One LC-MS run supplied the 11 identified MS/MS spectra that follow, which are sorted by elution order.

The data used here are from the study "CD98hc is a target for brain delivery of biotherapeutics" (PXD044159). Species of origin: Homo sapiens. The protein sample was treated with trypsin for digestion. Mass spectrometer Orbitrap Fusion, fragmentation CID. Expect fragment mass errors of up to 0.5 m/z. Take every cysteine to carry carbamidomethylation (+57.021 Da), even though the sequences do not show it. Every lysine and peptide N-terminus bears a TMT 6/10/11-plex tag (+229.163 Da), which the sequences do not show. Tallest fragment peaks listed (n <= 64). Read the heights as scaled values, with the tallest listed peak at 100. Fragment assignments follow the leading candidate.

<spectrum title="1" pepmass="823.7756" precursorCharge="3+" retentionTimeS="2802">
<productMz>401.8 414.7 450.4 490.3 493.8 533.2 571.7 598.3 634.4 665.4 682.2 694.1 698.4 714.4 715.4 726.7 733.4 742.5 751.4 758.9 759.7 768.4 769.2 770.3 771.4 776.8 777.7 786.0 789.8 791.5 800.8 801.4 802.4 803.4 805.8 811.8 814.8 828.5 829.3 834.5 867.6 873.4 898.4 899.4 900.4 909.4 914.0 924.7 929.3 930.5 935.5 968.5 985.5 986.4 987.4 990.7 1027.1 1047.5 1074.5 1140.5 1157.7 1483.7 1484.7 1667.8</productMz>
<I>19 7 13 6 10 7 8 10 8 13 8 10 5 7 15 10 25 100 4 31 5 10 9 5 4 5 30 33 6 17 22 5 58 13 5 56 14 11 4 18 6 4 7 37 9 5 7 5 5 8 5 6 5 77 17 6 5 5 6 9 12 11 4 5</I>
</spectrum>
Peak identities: 490.3 [y3]; 634.4 [y5]; 802.4 [y7]; 401.8 [y7++]; 873.4 [y8]; 930.5 [y9]; 1074.5 [y11]; 665.4 [y14++]; 694.1 [y15++]; 1483.7 [y16]; 742.5 [y16++]; 786.0 [y17++]; 715.4 [b7]; 828.5 [b8]; 414.7 [b8++]; 899.4 [b9]; 450.4 [b9++]; 986.4 [b10]; 493.8 [b10++]; 1140.5 [b12]; 726.7 [b16++]; 1667.8 [b19]; 834.5 [b19++]; 990.7 [b23++]; 1047.5 [b25++]; 733.4 [y16-H2O++]; 776.8 [y17-H2O++]; 789.8 [b18-H2O++]; 909.4 [b21-H2O++]; 803.4 [y7 13C]; 829.3 [b8 13C]; 900.4 [b9 13C]; 987.4 [b10 13C]; 1484.7 [y16 13C]
Leading candidate: AASGGAALASPGPGTGSGAPAGSGGK (0.90)
Error: +1.0 ppm
Share of listed intensity explained: 64%
Taxon: Homo sapiens
Precursor neutral mass: 2468.305 Da

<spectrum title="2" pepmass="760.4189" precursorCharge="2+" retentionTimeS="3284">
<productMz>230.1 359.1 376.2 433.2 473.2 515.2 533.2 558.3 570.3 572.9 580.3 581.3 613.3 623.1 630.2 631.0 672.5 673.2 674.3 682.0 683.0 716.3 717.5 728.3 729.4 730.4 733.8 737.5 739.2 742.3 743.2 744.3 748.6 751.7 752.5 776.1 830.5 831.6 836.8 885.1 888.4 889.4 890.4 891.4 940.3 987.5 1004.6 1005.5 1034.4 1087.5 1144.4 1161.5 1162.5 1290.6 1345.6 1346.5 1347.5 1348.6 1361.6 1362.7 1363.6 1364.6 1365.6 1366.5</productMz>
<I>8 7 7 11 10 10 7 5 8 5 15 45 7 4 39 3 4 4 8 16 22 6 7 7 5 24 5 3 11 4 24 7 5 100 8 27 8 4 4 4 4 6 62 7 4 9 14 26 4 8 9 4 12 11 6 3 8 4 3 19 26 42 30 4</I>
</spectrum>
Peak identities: 376.2 [y1]; 433.2 [y2]; 580.3 [y3]; 890.4 [y5]; 1005.5 [y6]; 1161.5 [y7]; 581.3 [y7++]; 359.1 [b1]; 515.2 [b2]; 630.2 [b3]; 940.3 [b5]; 1087.5 [b6]; 1144.4 [b7]; 987.5 [y6-H2O]; 613.3 [b3-NH3]; 751.7 [precursor-H2O++]; 631.0 [b3 13C]; 891.4 [y5 13C]
Leading candidate: ERDFYFGK (0.99)
Error: -0.3 ppm
Share of listed intensity explained: 45%
Precursor neutral mass: 1518.823 Da

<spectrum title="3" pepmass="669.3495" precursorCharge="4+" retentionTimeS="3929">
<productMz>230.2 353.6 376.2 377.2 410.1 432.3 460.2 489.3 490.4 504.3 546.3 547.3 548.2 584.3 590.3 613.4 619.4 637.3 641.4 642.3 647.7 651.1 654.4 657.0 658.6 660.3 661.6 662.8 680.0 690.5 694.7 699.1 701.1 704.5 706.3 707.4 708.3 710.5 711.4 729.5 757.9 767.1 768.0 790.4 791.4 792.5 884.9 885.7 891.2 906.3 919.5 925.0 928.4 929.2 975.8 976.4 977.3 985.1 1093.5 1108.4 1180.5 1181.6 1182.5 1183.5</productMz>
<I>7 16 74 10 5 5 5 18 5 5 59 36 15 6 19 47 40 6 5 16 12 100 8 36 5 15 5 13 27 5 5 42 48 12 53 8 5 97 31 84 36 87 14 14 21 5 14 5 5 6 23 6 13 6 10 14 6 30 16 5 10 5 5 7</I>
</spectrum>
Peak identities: 376.2 [y1]; 489.3 [y2]; 546.3 [y3]; 706.3 [y4]; 353.6 [y4++]; 906.3 [y6]; 884.9 [b13++]; 590.3 [b13+++]; 928.4 [b14++]; 619.4 [b14+++]; 985.1 [b15++]; 657.0 [b15+++]; 1093.5 [b17++]; 729.5 [b17+++]; 710.5 [b4 or b16+++]; 767.1 [b18+++ or y18+++]; 976.4 [b15-NH3++ or b15-H2O++]; 490.4 [y2 13C]; 707.4 [y4 13C]
Leading candidate: M[Oxidation]PHVQYIHTEASESLCGLK (0.99)
Error: +1.1 ppm
Share of listed intensity explained: 50%
Taxon: Homo sapiens
Precursor neutral mass: 2673.369 Da

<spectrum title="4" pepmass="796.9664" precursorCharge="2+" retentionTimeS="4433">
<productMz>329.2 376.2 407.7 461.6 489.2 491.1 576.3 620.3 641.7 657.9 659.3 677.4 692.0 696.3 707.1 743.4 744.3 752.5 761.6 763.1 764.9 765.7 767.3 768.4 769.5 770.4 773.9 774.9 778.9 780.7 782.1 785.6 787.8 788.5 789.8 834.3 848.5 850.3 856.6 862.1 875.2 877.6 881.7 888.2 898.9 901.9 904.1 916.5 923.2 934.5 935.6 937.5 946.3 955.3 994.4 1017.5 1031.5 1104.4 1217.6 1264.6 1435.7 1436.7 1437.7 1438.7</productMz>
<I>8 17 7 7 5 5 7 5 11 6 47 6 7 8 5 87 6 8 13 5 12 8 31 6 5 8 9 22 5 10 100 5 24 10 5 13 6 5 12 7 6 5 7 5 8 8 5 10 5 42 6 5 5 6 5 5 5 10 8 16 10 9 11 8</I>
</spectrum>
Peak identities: 376.2 [y1]; 489.2 [y2]; 576.3 [y3]; 677.4 [y4]; 877.6 [y6]; 934.5 [y7]; 1264.6 [y10]; 329.2 [b1]; 659.3 [b4]; 916.5 [b7]; 1017.5 [b8]; 1104.4 [b9]; 1217.6 [b10]; 1031.5 [y8-H2O]; 787.8 [precursor-H2O++]; 935.6 [y7 13C]
Leading candidate: VTNDGSLTSLK (0.99)
Error: -0.3 ppm
Share of listed intensity explained: 28%
Taxon: Homo sapiens
Precursor neutral mass: 1591.918 Da

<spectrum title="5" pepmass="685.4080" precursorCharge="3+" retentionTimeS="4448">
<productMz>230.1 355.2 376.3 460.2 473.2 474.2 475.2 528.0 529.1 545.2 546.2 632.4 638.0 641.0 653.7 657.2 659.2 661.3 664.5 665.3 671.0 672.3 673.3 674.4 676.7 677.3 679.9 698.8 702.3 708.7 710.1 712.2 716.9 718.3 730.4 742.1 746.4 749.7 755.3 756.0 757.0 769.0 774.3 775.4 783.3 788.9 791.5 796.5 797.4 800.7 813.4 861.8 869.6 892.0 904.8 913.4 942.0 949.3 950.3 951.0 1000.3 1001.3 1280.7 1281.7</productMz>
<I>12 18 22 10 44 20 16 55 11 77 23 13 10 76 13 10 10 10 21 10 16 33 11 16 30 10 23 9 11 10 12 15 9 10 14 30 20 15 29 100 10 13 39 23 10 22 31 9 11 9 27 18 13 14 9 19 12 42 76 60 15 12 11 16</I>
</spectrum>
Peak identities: 376.3 [y1]; 473.2 [y2]; 813.4 [y5]; 528.0 [y7++]; 1280.7 [y9]; 641.0 [y9++]; 755.3 [y11++]; 869.6 [y13++]; 545.2 [b3]; 774.3 [b5]; 791.5 [b12++]; 796.5 [y5-NH3]; 546.2 [b3 13C]; 775.4 [b5 13C]
Leading candidate: SLDTQPEQLALRPK (0.98)
Error: +4.1 ppm
Share of listed intensity explained: 34%
Taxon: Homo sapiens
Precursor neutral mass: 2053.202 Da

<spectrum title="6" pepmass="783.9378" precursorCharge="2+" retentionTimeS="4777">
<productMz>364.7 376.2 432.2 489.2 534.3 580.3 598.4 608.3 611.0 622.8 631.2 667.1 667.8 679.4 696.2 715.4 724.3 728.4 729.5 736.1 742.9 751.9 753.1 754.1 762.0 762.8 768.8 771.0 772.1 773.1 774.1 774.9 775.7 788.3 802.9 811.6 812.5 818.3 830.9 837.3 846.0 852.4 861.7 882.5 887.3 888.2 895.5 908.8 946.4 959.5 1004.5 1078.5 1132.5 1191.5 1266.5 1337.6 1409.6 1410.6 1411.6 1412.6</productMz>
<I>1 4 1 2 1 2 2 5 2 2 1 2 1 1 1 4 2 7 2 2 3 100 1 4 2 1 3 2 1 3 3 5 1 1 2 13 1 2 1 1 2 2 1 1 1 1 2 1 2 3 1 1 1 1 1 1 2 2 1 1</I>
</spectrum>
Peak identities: 376.2 [y1]; 715.4 [y4]; 959.5 [y6]; 608.3 [b4]; 774.9 [precursor-H2O++]
Leading candidate: SGSFPM[Oxidation]PELK (0.90)
Error: +5.2 ppm
Share of listed intensity explained: 9%
Taxon: Homo sapiens
Precursor neutral mass: 1565.861 Da

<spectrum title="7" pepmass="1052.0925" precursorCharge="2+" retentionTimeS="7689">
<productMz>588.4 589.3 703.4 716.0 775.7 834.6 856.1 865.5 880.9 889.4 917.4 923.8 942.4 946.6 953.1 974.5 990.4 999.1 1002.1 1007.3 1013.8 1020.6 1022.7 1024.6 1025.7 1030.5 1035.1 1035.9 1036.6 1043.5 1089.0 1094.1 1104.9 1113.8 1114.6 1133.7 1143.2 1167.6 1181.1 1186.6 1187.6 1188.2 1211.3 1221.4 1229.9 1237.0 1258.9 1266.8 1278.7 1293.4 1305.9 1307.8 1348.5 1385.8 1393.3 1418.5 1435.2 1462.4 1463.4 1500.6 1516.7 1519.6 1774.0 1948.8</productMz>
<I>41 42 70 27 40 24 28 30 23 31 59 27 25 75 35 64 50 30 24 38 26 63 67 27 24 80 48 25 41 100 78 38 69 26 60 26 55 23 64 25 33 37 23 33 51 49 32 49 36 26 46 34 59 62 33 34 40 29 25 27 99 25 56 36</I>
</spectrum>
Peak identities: 588.4 [y3]; 703.4 [y4]; 917.4 [y6]; 1113.8 [y8]; 889.4 [b6]; 990.4 [b7]; 1186.6 [b9]
Leading candidate: TPSNEMTPVTIDLVK (0.90)
Error: +0.3 ppm
Share of listed intensity explained: 11%
Taxon: Homo sapiens
Precursor neutral mass: 2102.170 Da

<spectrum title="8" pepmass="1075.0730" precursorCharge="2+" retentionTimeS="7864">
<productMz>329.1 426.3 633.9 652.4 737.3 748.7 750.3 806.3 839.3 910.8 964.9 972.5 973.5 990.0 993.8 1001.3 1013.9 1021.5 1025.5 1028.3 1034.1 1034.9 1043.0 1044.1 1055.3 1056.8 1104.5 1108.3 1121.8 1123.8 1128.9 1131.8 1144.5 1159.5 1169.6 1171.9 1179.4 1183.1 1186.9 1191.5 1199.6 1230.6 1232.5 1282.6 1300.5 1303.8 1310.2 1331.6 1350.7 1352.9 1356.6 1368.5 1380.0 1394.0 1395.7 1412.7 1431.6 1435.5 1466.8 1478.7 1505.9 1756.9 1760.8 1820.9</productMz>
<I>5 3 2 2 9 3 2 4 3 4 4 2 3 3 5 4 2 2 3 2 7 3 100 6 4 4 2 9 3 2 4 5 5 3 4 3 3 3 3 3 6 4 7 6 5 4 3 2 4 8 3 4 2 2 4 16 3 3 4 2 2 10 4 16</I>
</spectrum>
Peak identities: 737.3 [y6]; 1169.6 [y10]; 1282.6 [y11]; 1820.9 [y16]; 329.1 [b1]; 426.3 [b2]; 1412.7 [b11]
Leading candidate: VPLSQLLTSEDM[Oxidation]TVSQR (0.90)
Error: +0.7 ppm
Share of listed intensity explained: 16%
Taxon: Homo sapiens
Precursor neutral mass: 2148.131 Da

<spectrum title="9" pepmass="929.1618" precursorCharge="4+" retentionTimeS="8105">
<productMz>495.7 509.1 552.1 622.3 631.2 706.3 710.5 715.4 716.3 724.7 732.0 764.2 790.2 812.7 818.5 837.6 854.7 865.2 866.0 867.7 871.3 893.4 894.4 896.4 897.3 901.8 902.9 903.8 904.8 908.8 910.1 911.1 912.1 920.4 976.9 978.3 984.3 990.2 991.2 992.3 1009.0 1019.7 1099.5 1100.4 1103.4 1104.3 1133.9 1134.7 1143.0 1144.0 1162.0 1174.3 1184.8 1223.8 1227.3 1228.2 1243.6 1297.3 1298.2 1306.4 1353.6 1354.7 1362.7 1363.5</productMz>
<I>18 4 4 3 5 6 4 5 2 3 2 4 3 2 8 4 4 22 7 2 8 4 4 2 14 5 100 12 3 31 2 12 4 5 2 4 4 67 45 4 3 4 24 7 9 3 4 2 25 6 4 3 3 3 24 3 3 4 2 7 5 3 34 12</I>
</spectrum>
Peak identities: 764.2 [y7]; 990.2 [y9]; 495.7 [y9++]; 1103.4 [y10]; 1306.4 [b9]; 911.1 [b13++]; 1099.5 [b16++]; 1143.0 [b17++]; 1227.3 [b19++]; 1362.7 [b22++]; 897.3 [a6]; 991.2 [y9 13C]; 1104.3 [y10 13C]
Leading candidate: CAPGYFHFPLCQLCGCSPAGTLPEGCDEAGR (0.90)
Error: -0.3 ppm
Share of listed intensity explained: 44%
Taxon: Homo sapiens
Precursor neutral mass: 3712.618 Da

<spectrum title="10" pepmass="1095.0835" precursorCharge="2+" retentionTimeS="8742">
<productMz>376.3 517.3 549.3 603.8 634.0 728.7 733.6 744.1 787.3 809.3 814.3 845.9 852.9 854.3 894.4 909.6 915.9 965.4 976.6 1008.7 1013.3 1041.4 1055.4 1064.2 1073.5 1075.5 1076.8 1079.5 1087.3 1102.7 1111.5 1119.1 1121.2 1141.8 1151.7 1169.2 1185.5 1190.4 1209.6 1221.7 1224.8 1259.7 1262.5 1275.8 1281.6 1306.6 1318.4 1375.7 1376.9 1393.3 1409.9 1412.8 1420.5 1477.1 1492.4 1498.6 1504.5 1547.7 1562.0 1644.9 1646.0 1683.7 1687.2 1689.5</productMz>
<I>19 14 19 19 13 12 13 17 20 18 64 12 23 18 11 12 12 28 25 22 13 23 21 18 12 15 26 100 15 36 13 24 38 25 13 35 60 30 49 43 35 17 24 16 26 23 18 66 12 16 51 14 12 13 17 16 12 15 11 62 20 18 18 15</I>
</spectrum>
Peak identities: 1262.5 [y11]; 1375.7 [y12]; 1547.7 [y14]; 1644.9 [y15]; 915.9 [y16++]; 814.3 [b5]; 1504.5 [b11]; 909.6 [b6-H2O]; 517.3 [a2]; 1376.9 [y12 13C]; 1646.0 [y15 13C]
Leading candidate: EWPGDLYNNSVIVQAVR (0.90)
Error: +2.1 ppm
Share of listed intensity explained: 20%
Taxon: Homo sapiens
Precursor neutral mass: 2188.152 Da

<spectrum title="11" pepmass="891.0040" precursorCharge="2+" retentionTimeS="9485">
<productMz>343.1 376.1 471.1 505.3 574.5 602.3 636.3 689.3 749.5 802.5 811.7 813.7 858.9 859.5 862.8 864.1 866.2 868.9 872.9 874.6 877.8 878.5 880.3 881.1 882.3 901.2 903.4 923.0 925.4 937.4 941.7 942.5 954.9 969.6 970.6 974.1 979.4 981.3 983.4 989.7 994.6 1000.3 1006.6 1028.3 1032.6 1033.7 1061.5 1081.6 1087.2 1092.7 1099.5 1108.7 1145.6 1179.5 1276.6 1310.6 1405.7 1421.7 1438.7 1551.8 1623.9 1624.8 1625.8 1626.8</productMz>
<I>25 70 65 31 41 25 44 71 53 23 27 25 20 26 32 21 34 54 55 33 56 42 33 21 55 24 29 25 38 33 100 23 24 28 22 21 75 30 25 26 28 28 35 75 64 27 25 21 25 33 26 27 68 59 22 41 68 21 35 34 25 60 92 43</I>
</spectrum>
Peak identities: 376.1 [y1]; 505.3 [y2]; 636.3 [y3]; 749.5 [y4]; 878.5 [y5]; 979.4 [y6]; 1092.7 [y7]; 1179.5 [y8]; 1310.6 [y9]; 1438.7 [y10]; 343.1 [b1]; 471.1 [b2]; 602.3 [b3]; 689.3 [b4]; 802.5 [b5]; 903.4 [b6]; 1032.6 [b7]; 1145.6 [b8]; 1276.6 [b9]; 1405.7 [b10]; 1421.7 [y10-NH3]; 882.3 [precursor-H2O++]; 1033.7 [b7 13C]
Leading candidate: LQMSITEIMEK (0.99)
Error: +3.0 ppm
Share of listed intensity explained: 42%
Taxon: Homo sapiens
Precursor neutral mass: 1779.993 Da